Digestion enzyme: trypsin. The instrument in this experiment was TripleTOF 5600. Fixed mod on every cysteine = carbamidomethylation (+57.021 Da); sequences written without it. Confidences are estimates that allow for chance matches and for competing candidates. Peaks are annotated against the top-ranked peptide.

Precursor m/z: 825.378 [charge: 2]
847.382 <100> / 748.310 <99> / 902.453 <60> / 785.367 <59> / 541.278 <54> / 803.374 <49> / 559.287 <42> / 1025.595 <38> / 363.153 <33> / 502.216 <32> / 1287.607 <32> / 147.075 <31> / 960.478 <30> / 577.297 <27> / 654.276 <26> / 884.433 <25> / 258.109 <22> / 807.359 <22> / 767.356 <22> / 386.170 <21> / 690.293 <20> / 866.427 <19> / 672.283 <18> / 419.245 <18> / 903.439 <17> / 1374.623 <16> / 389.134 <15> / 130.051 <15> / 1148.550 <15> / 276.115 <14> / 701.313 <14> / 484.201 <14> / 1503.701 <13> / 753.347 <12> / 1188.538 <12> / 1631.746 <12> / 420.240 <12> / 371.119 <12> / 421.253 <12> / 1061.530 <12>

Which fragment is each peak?
147.075 [y1+ +Q], 276.115 [y2+ +E], 363.153 [y3+ +S], 748.310 [y7+], 847.382 [y8+ +V], 960.478 [y9+ +I], 1061.530 [y10+ +T], 1148.550 [y11+ +S], 389.134 [b4+], 502.216 [b5+ +L], 690.293 [b7+ +ST], 803.374 [b8+ +I], 902.453 [b9+ +V], 1188.538 [b12+ +GND], 1287.607 [b13+ +V], 1374.623 [b14+ +S], 1503.701 [b15+ +E], 130.051 [y1-NH3+], 258.109 [y2-H2O+], 371.119 [b4-H2O+], 484.201 [b5-H2O+], 672.283 [b7-H2O+], 785.367 [b8-H2O+], 884.433 [b9-H2O+], 386.170 [internal VGND]

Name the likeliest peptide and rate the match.
DGSELSTIVGNDVSEQ
Confidence: 0.99

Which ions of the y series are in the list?
y1, y2, y3, y7, y8, y9, y10 and y11.

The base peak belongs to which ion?
Ion y8+ is the peak at m/z 847.382: the last 8 residues (VGNDVSEQ), charge 1+.